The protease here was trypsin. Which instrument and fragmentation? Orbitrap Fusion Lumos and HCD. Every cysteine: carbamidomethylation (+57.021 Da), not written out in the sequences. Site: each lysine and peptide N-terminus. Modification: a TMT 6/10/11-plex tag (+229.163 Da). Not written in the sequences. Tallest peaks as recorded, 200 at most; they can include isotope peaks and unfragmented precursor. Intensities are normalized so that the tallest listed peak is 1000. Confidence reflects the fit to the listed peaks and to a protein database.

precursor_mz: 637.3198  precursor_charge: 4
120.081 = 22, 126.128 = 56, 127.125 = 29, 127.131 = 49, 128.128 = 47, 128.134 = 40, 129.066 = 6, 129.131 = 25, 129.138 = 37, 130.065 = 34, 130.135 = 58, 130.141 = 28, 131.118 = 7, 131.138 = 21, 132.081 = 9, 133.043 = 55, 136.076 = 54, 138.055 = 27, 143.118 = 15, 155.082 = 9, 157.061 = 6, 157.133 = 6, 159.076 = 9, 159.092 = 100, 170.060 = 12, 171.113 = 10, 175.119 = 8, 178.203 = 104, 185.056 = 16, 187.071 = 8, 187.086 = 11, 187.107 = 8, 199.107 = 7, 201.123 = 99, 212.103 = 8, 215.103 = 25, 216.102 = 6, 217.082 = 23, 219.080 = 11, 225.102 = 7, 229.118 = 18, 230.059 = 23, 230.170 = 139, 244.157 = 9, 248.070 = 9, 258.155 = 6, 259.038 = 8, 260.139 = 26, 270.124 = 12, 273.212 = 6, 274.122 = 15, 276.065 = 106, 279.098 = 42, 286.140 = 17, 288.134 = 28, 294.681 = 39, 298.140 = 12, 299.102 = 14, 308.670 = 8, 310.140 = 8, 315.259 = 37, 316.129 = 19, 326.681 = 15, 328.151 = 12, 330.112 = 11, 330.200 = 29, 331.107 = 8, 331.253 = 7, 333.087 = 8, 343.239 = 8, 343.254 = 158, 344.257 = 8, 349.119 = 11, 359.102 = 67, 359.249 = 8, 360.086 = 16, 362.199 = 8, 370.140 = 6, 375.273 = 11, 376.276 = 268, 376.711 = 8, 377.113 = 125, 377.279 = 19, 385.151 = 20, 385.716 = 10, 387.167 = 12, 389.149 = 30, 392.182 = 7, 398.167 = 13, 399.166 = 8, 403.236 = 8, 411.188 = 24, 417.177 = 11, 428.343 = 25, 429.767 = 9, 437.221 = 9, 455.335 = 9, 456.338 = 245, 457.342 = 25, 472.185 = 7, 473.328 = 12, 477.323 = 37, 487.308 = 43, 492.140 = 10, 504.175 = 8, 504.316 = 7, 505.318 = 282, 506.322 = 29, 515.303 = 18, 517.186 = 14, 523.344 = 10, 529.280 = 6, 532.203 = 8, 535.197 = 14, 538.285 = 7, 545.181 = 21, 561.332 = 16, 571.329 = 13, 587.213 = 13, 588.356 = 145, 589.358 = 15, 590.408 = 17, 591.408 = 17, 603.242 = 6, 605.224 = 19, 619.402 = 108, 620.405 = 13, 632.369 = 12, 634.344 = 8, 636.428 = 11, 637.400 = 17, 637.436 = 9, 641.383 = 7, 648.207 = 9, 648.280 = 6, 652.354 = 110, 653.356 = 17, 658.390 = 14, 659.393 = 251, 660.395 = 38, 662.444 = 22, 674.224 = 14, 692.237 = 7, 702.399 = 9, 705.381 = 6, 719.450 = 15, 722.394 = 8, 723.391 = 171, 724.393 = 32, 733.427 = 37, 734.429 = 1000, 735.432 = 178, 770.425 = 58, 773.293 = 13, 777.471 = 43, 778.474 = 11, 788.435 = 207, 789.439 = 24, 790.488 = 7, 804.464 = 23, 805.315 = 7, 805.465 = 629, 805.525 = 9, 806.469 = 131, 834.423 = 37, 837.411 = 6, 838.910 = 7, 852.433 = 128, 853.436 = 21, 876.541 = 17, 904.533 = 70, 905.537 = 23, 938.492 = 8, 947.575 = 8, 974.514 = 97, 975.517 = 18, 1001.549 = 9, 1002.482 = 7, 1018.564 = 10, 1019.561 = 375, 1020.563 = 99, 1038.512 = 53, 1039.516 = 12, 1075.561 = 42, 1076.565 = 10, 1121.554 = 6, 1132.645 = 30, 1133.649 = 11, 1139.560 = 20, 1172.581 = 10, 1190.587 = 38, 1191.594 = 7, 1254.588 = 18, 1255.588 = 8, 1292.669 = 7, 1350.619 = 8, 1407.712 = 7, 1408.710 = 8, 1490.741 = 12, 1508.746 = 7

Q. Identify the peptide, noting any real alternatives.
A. LIYDAVDICDTWEAM[+15.9949]EK (confident, 99%)

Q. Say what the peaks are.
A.
| m/z | ion |
|---|---|
| 376.276 | y1 |
| 505.318 | y2 |
| 652.354 | y3 |
| 326.681 | y3 2+ |
| 723.391 | y4 |
| 362.199 | y4 2+ |
| 852.433 | y5 |
| 1038.512 | y6 |
| 1139.560 | y7 |
| 1254.588 | y8 |
| 343.254 | b1 |
| 456.338 | b2 |
| 619.402 | b3 |
| 734.429 | b4 |
| 805.465 | b5 |
| 904.533 | b6 |
| 1019.561 | b7 |
| 1132.645 | b8 |
| 1292.669 | b9 |
| 1407.712 | b10 |
| 1508.746 | b11 |
| 359.249 | y1-NH3 |
| 487.308 | y2-H2O |
| 244.157 | y2-H2O 2+ |
| 588.356 | y3-CH4SO |
| 634.344 | y3-H2O |
| 294.681 | y3-CH4SO 2+ |
| 659.393 | y4-CH4SO |
| 705.381 | y4-H2O |
| 330.200 | y4-CH4SO 2+ |
| 788.435 | y5-CH4SO |
| 834.423 | y5-H2O |
| 974.514 | y6-CH4SO |
| 1075.561 | y7-CH4SO |
| 1121.554 | y7-H2O |
| 1190.587 | y8-CH4SO |
| 1350.619 | y9-CH4SO |
| 1001.549 | b7-H2O |
| 1490.741 | b11-H2O |
| 315.259 | a1 |
| 428.343 | a2 |
| 591.408 | a3 |
| 777.471 | a5 |
| 876.541 | a6 |
| 143.118 | int. AV-CO |
| 159.076 | int. DA-CO |
| 171.113 | int. AV |
| 187.071 | int. DA |
| 187.107 | int. VD-CO |
| 201.123 | int. DI-CO |
| 215.103 | int. VD |
| 217.082 | int. DT |
| 219.080 | int. AM[+15.9949] |
| 229.118 | int. DI |
| 248.070 | int. CD-CO |
| 260.139 | int. TW-CO |
| 270.124 | int. TW-H2O |
| 274.122 | int. IC |
| 276.065 | int. CD |
| 279.098 | int. YD |
| 286.140 | int. DAV |
| 288.134 | int. TW |
| 316.129 | int. WE |
| 359.102 | int. CDT-H2O |
| 377.113 | int. CDT |
| 387.167 | int. WEA |
| 389.149 | int. DIC |
| 392.182 | int. IYD |
| 399.166 | int. TWE-H2O |
| 417.177 | int. TWE |
| 504.175 | int. DICD |
| 532.203 | int. DTWE |
| 133.043 | C(cam) immonium |
| 136.076 | Y immonium |
| 159.092 | W immonium |
| 230.170 | cleaved tag |
| 126.128 | tag reporter |
| 127.125 | tag reporter |
| 127.131 | tag reporter |
| 128.128 | tag reporter |
| 128.134 | tag reporter |
| 129.131 | tag reporter |
| 129.138 | tag reporter |
| 130.135 | tag reporter |
| 130.141 | tag reporter |
| 131.138 | tag reporter |
| 344.257 | b1 isotope |
| 377.279 | y1 isotope |
| 457.342 | b2 isotope |
| 506.322 | y2 isotope |
| 589.358 | y3-CH4SO isotope |
| 620.405 | b3 isotope |
| 653.356 | y3 isotope |
| 660.395 | y4-CH4SO isotope |
| 724.393 | y4 isotope |
| 735.432 | b4 isotope |
| 778.474 | a5 isotope |
| 789.439 | y5-CH4SO isotope |
| 806.469 | b5 isotope |
| 853.436 | y5 isotope |
| 905.537 | b6 isotope |
| 975.517 | y6-CH4SO isotope |
| 1020.563 | b7 isotope |
| 1039.516 | y6 isotope |
| 1076.565 | y7-CH4SO isotope |
| 1133.649 | b8 isotope |
| 1191.594 | y8-CH4SO isotope |
| 1255.588 | y8 isotope |
| 1408.710 | b10 isotope |

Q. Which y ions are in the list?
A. y1, y2, y3, y4, y5, y6, y7 and y8.

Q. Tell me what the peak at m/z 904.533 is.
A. It is b6 at m/z 904.533: the first 6 residues (LIYDAV), charge 1+.

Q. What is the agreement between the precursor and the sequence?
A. The deviation from the calculated m/z of 637.3194 is +0.6 ppm.

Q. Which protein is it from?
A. Estradiol 17 beta-dehydrogenase 5 (Akr1c6, P70694), residues 137 to 153.